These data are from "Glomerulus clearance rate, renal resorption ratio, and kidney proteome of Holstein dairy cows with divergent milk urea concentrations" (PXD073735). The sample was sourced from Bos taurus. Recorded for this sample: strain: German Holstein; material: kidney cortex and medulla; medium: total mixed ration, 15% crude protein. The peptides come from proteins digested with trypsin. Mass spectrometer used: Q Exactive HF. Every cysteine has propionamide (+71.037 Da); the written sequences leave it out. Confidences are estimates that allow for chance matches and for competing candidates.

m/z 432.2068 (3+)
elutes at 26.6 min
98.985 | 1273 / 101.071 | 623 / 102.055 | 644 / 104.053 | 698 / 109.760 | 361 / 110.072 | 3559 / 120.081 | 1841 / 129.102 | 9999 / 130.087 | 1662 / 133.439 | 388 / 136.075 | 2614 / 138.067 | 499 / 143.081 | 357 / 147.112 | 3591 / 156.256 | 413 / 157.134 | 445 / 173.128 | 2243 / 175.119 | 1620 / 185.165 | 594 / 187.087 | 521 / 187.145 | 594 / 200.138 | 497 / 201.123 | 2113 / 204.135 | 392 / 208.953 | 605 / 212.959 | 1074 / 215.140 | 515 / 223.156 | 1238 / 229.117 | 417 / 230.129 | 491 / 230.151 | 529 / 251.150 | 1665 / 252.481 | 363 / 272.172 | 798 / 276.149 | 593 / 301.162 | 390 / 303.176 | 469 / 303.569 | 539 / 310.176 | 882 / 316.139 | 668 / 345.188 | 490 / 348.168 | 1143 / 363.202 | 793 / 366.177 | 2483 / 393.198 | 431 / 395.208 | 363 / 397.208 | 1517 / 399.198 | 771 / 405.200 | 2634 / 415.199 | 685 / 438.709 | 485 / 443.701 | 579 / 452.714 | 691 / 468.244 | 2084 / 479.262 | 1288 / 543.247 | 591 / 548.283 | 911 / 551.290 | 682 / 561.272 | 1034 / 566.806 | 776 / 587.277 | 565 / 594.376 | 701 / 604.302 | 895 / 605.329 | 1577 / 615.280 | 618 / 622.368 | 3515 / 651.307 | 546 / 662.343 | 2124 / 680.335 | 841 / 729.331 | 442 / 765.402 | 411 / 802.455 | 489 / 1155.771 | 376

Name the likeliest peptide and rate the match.
HLDLSNM[+15.9949]ASYK - 99%

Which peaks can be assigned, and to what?
  147.112 y1+
  310.176 y2+
  397.208 y3+
  468.244 y4+
  615.280 y5+
  251.150 b2+
  366.177 b3+
  479.262 b4+
  680.335 b6+
  129.102 y1-H2O+
  130.087 y1-NH3+
  348.168 b3-H2O+
  548.283 b5-H2O+
  223.156 a2+
  104.053 imm(M)
  110.072 imm(H)
  136.075 imm(Y)

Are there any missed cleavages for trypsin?
The peptide contains none.

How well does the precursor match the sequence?
The calculated m/z equals 432.2081; accordingly, the error equals -2.9 ppm.

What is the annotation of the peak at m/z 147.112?
m/z 147.112 is assigned as y1+, that is, the last residue (K), charge 1+.

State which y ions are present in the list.
y1, y2, y3, y4 and y5.